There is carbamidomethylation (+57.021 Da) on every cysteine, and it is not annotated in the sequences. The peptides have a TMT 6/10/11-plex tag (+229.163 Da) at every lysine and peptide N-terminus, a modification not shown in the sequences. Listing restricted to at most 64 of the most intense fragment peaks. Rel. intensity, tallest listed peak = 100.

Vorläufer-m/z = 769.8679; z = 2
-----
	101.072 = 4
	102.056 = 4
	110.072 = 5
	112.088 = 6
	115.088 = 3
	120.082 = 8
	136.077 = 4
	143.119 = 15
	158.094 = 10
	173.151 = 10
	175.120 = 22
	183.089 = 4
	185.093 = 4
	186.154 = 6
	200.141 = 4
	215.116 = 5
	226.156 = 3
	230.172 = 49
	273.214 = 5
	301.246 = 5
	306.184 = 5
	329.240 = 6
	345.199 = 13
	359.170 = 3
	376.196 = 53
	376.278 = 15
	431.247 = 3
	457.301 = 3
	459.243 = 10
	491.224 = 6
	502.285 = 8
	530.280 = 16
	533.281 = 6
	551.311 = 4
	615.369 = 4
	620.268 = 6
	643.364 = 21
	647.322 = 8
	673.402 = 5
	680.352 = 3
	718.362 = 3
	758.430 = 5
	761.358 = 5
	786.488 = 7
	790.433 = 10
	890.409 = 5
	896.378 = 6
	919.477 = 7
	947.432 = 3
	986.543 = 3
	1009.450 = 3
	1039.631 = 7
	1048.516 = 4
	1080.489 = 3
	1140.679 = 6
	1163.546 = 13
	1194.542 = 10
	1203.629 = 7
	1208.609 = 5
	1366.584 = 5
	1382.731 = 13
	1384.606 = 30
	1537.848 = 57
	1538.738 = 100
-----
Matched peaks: 102.056 imm E, 112.088 imm R-NH3, 120.082 imm F, 158.094 y1-NH3, 175.120 y1, 215.116 y2-NH3, 230.172 tag ion, 345.199 b1, 359.170 y4-NH3, 376.196 y4, 431.247 a2, 459.243 b2, 491.224 y5, 502.285 a3, 530.280 b3, 615.369 a4, 620.268 y6, 643.364 b4, 761.358 precursor-NH3 2+, 790.433 b5, 896.378 y8, 919.477 b6, 1048.516 b7, 1163.546 b8, 1194.542 y11, 1538.738 precursor
Sequence: DNALFEEDGSGR
Chance of being right: 99%
Competing matches: n/a
Formula: C61[13C]4H100N17[15N]O25; Theoretical neutral mass: 1537.7212 Da; Intensity explained: 58%; Backbone bonds with an ion: 9 of 11; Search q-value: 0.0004; Organism: Cupriavidus necator; Precursor neutral mass: 1537.721 Da; Order not shown by the fragments: G9-G11

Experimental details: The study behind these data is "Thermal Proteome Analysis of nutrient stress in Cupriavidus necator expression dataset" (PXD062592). This one is from Cupriavidus necator H16. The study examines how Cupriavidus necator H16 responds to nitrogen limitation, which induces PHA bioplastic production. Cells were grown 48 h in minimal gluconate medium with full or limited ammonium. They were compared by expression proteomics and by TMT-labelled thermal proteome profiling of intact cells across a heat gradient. Sample conditions: strain: H16; material: cells. The peptides result from digestion with trypsin. The mass spectrometer used for acquisition was Q Exactive. These are deconvoluted peaks, so an ion of higher charge, the precursor included, can appear at its 1+ m/z.